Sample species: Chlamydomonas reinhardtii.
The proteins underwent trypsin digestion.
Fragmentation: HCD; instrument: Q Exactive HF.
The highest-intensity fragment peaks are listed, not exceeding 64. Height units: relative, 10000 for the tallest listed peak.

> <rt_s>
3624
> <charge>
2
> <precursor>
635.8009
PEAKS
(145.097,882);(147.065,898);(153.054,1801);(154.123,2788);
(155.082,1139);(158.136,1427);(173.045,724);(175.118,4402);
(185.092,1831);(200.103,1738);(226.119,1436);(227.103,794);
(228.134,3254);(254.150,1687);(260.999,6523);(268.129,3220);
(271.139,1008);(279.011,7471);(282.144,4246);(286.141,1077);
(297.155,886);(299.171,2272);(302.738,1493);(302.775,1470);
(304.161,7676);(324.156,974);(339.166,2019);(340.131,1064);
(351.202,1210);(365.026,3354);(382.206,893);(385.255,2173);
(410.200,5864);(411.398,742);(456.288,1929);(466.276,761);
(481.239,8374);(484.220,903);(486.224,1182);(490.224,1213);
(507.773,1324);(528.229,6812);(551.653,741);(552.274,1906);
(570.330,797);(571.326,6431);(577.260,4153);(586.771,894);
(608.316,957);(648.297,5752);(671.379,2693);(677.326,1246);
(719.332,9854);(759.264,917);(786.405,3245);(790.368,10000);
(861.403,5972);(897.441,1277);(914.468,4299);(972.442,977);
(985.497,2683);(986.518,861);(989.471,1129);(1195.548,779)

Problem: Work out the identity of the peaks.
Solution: 175.118 -> y(1); 304.161 -> y(2); 490.224 -> y(4); 577.260 -> y(5); 648.297 -> y(6); 719.332 -> y(7); 790.368 -> y(8); 861.403 -> y(9); 989.471 -> y(10); 282.144 -> b(3); 410.200 -> b(4); 481.239 -> b(5); 552.274 -> b(6); 972.442 -> y(10)-NH3; 486.224 -> y(10)-H2O++; 677.326 -> b(8)-NH3; 155.082 -> a(2); 254.150 -> a(3); 382.206 -> a(4); 200.103 -> QA internal; 228.134 -> VQ internal; 271.139 -> QAA internal; 299.171 -> AVQ internal

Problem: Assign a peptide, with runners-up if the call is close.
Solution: (pyro)-QAVQAAAASADER (99%)

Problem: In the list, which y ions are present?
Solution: y1, y2, y4, y5, y6, y7, y8, y9 and y10.

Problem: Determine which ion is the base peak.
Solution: The signal at m/z 790.368 corresponds to y(8), namely the last 8 residues (AAASADER), charge 1+.